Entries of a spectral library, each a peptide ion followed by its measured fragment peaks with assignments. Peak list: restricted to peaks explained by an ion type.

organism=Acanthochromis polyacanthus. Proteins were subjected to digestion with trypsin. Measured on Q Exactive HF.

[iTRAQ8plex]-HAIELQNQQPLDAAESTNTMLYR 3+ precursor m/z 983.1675
> 101.071 | 43 = imm. Q
> 175.119 | 41 = y1
> 183.149 | 63 = internal-PL-CO
> 211.144 | 26 = internal-PL
> 243.109 | 53 = internal-QN
> 305.210 | 19 = whole tag
> 326.171 | 91 = internal-PLD
> 338.182 | 25 = y2
> 371.164 | 27 = internal-QNQ
> 378.220 | 19 = b4++
> 397.208 | 34 = internal-PLDA
> 414.274 | 28 = a1
> 442.269 | 100 = b1
> 451.265 | 19 = y3
> 498.793 | 17 = b6++
> 513.307 | 89 = b2
> 555.814 | 18 = b7++
> 619.843 | 20 = b8++
> 626.390 | 78 = b3
> 755.432 | 95 = b4
> 797.404 | 24 = y6
> 868.517 | 69 = b5
> 898.447 | 26 = y7
> 985.477 | 73 = y8
> 996.574 | 68 = b6
> 1110.620 | 41 = b7
> 1114.517 | 56 = y9
> 1185.556 | 67 = y10
> 1238.680 | 27 = b8
> 1256.595 | 63 = y11
> 1366.740 | 42 = b9
> 1371.619 | 51 = y12
> 1581.759 | 98 = y14
P(correct): 99%

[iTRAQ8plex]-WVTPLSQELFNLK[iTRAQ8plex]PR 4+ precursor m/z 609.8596
> 159.092 | 9 = imm. W
> 175.119 | 19 = y1
> 183.149 | 65 = internal-PL-CO
> 201.123 | 11 = internal-VT
> 211.144 | 26 = internal-PL
> 216.097 | 25 = internal-SQ
> 272.171 | 56 = y2
> 298.176 | 14 = internal-VTP
> 345.140 | 15 = internal-SQE
> 463.294 | 23 = a1
> 491.289 | 100 = b1
> 562.360 | 12 = a2
> 590.357 | 64 = b2
> 673.395 | 41 = b3-H2O
> 691.407 | 37 = b3
> 704.472 | 16 = y3
> 931.599 | 20 = y5
> 1078.670 | 25 = y6
> 1191.741 | 14 = y7
P(correct): 99%

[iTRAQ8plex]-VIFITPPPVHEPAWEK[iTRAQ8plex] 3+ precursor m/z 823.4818
> 110.072 | 100 = imm. H
> 239.113 | 9 = internal-HE-CO
> 249.098 | 11 = internal-HE-H2O
> 267.109 | 24 = internal-HE
> 305.210 | 35 = whole tag
> 391.234 | 19 = internal-PPPV
> 404.278 | 74 = b1
> 451.316 | 48 = y1
> 517.362 | 39 = b2
> 580.359 | 12 = y2
> 657.337 | 16 = internal-PPPVHE
> 664.431 | 38 = b3
> 766.437 | 14 = y3
> 777.520 | 21 = b4
> 860.551 | 26 = b5-H2O
> 878.565 | 42 = b5
> 934.527 | 66 = y5
> 1063.577 | 10 = y6
P(correct): 90%

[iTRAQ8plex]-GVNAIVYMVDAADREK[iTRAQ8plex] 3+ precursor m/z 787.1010
> 104.053 | 23 = imm. M
> 136.076 | 100 = imm. Y
> 305.211 | 41 = whole tag
> 362.232 | 68 = b1
> 368.735 | 26 = y3++
> 433.309 | 24 = a2
> 451.316 | 50 = y1
> 461.300 | 40 = b2
> 497.282 | 23 = y6++
> 575.343 | 44 = b3
> 646.381 | 71 = b4
> 736.461 | 25 = y3
> 759.466 | 57 = b5
> 858.537 | 55 = b6
> 993.562 | 32 = y6
> 1021.602 | 24 = b7
> 1108.578 | 28 = y7
> 1207.670 | 22 = y8
> 1338.701 | 23 = y9
> 1501.757 | 25 = y10
> 1600.812 | 16 = y11
P(correct): 99%